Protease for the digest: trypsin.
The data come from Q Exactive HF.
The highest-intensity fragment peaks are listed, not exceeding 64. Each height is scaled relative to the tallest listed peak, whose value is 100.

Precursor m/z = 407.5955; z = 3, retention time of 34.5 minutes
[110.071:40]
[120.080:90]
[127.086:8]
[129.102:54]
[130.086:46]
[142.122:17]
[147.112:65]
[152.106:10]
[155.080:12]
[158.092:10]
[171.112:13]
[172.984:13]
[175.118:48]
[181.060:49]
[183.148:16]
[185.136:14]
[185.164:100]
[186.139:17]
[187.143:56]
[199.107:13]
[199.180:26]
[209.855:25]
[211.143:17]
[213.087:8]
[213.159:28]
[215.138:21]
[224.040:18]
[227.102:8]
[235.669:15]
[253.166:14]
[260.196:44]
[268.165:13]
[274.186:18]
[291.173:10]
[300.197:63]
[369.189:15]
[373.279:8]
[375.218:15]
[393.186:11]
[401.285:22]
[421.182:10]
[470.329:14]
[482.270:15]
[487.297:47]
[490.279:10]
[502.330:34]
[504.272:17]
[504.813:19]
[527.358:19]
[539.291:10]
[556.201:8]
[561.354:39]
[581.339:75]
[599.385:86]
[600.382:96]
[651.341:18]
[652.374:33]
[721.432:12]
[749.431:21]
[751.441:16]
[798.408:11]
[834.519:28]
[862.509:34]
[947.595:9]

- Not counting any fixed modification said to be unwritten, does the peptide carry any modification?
  No, nothing to report.

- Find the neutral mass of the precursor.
  Computed: 1219.765 Da. Method: (m/z − 1.00728) × 3.

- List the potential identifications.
  VIRPDIGPIIK [0.99]

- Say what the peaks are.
  - a2, 185.164
- b5, 581.339
- y1, 147.112
- y3^2+, 187.143
- y1-H2O, 129.102
- y1-NH3, 130.086
- y2, 260.196
- y10^2+, 561.354
- b2, 213.159
- y9^2+, 504.813
- y5, 527.358
- b7, 751.441
- int. RPD, 369.189
- y4^2+, 235.669
- int. IRPD, 482.270
- y4, 470.329
- b3^2+, 185.136
- int. IGP, 268.165
- b5^2+, 291.173
- y3, 373.279

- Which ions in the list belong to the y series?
  y1, y2, y3, y4, y5, y9 and y10.

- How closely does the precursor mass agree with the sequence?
  -0.5 ppm, based on a calculated m/z of 407.5957.

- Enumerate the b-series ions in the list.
  b2, b3, b5 and b7.

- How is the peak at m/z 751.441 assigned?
  The signal at m/z 751.441 corresponds to b7, namely the first 7 residues (VIRPDIG), charge 1+.